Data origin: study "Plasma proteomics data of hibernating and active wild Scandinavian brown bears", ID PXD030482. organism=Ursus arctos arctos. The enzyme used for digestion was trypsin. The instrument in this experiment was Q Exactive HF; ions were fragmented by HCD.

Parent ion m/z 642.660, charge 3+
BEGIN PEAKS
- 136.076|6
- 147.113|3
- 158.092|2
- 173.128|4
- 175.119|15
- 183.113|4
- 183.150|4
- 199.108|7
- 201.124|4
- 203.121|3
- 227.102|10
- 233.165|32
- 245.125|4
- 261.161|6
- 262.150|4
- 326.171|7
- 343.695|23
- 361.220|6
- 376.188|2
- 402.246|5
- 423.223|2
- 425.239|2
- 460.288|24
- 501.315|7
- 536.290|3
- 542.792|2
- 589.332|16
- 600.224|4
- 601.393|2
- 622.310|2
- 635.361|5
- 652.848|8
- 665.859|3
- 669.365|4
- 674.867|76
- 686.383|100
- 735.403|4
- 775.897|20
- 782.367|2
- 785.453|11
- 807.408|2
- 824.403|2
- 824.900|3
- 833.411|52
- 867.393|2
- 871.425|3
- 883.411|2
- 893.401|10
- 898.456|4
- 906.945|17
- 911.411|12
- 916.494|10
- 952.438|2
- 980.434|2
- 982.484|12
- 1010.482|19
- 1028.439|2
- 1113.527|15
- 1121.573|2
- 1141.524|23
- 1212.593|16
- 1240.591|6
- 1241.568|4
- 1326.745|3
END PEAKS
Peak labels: 175.119 y1+, 262.150 y2+, 361.220 y3+, 460.288 y4+, 589.332 y5+, 686.383 y6+, 343.695 y6++, 785.453 y7+, 916.494 y8+, 1326.745 y12+, 775.897 y14++, 833.411 y15++, 906.945 y16++, 261.161 b2+, 376.188 b3+, 600.224 b5+, 911.411 b8+, 1010.482 b9+, 1141.524 b10+, 1240.591 b11+, 158.092 y1-NH3+, 245.125 y2-NH3+, 824.403 y15-H2O++, 824.900 y15-NH3++, 893.401 b8-H2O+, 233.165 a2+, 982.484 a9+, 1113.527 a10+, 1212.593 a11+, 173.128 int TV-CO, 183.113 int TV-H2O, 199.108 int PE-CO, 201.124 int TV, 227.102 int PE, 326.171 int VPE, 425.239 int VPEV
Best match: LFDSDPITVMVPEVVSR and a sodium ion in place of a proton (+21.982 Da), position not fixed by the fragments [0.90]
Neutral mass: 1924.958 Da